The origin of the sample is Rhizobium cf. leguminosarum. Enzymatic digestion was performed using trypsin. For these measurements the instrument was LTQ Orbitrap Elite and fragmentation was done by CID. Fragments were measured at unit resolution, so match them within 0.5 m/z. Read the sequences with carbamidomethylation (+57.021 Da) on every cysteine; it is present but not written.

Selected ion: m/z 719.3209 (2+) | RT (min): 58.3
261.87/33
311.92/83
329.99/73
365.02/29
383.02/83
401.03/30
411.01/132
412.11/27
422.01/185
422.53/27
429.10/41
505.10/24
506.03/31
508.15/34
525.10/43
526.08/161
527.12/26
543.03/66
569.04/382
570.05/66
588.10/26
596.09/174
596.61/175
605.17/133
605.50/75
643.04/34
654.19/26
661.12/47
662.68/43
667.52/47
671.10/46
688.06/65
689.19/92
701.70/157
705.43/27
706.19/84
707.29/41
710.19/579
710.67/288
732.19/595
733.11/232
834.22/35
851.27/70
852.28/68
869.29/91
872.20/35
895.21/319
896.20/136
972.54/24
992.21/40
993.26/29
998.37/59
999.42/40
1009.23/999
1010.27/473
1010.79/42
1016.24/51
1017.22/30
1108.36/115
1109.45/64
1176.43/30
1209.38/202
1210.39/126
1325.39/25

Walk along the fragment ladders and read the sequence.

The precursor ion at m/z 719.3209 carries charge 2+, so its neutral mass is 1436.627 Da.

y fragments, read from the C-terminus, starting with one water and one proton (19.018):
y2 261.87: +242.85 = a gap that fits D + K/Q, or E + N, or G + W, or R + S (order open)
y3 422.01: +160.14 = C(+57.02)
y4 569.04: +147.03 = F
y5 732.19: +163.15 = Y
y6 895.21: +163.02 = Y
y7 1009.23: +114.02 = N
y8 1108.36: +99.13 = V
y9 1209.38: +101.02 = T
From the last y ion to the whole peptide (MH+): 228.25 = a gap that fits D + L/I, or E + V, or M + P, or N + N (order open)

b ions read from the N-terminal end; the starting point is a proton (1.007):
b(n) 329.99: +328.98 = a gap, not read here
b(n) 429.10: +99.11 = V
b(n) 543.03: +113.93 = N
b(n) 706.19: +163.16 = Y
b(n) 869.29: +163.10 = Y
b(n) 1016.24: +146.95 = F
b(n) 1176.43: +160.19 = C(+57.02)
What is left from the last b ion to MH+ less water: 243.19 = a gap that fits D + K/Q, or E + N, or G + W, or R + S (order open)

So far the sequence reads [gap 228.25]TVNYYFC[gap 242.85], with masses in place of the unread parts.

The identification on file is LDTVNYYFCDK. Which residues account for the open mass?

228.25: LD, 228.111 by calculation
242.85: DK, 243.122 by calculation
Calculated mass 1436.628 Da; observed 1436.627 Da.

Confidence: very strong
Fragment ions: y2 261.87 | y3 422.01 | y4 569.04 | y5 732.19 | y6 895.21 | y7 1009.23 | y7^2 505.10 | y8 1108.36 | y9 1209.38 | y9^2 605.17 | y10^2 662.68 | b3 329.99 | b4 429.10 | b5 543.03 | b6 706.19 | b7 869.29 | b8 1016.24 | b9 1176.43 | y7-NH3 992.21 | y9-H2O^2 596.09 | b3-H2O 311.92 | b4-H2O 411.01 | b5-H2O 525.10 | b5-NH3 526.08 | b6-NH3 689.19 | b7-H2O 851.27 | b8-H2O 998.37 | a4 401.03 | parent-H2O^2 710.19 | b5-NH3 M+1 527.12 | y4 M+1 570.05 | b6 M+1 707.29 | y5 M+1 733.11 | y6 M+1 896.20 | y7-NH3 M+1 993.26 | y7 M+1 1010.27 | b8 M+1 1017.22 | y8 M+1 1109.45 | y9 M+1 1210.39